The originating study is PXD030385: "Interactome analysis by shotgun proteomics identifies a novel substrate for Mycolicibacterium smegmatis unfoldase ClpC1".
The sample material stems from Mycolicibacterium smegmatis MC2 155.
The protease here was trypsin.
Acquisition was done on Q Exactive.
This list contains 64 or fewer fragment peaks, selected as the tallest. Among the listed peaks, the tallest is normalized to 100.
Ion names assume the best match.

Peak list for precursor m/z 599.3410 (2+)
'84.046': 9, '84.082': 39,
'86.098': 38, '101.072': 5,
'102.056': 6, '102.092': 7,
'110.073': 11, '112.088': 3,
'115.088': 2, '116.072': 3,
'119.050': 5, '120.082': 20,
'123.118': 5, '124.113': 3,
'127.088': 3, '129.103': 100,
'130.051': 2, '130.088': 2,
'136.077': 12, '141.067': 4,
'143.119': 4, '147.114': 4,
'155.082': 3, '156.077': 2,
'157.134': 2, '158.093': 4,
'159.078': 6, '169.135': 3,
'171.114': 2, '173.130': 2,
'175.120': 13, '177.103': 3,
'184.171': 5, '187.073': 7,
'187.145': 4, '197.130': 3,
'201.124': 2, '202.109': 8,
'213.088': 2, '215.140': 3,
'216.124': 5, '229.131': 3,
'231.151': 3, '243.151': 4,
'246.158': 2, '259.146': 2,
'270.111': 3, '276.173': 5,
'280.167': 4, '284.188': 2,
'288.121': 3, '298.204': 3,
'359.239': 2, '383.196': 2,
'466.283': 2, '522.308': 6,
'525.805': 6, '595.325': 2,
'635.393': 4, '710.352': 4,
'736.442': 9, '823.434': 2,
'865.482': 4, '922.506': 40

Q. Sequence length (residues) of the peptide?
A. Number of residues: 10.

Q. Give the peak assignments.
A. [(922.506, "y8"), (84.082, "Imm-K-NH3"), (86.098, "Imm-L/I"), (120.082, "Imm-F"), (175.120, "y1"), (136.077, "Imm-Y"), (736.442, "y6"), (84.046, "Imm-E-H2O"), (525.805, "y9^2"), (102.056, "Imm-E"), (522.308, "y4"), (276.173, "b2"), (158.093, "y1-NH3"), (635.393, "y5"), (865.482, "y7"), (288.121, "internal GET"), (112.088, "Imm-R-NH3"), (270.111, "internal GET-H2O"), (229.131, "y2-NH3"), (246.158, "y2"), (359.239, "y3"), (259.146, "b2-NH3")]

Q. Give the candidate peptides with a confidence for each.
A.
1) FKGETIYLAR	99%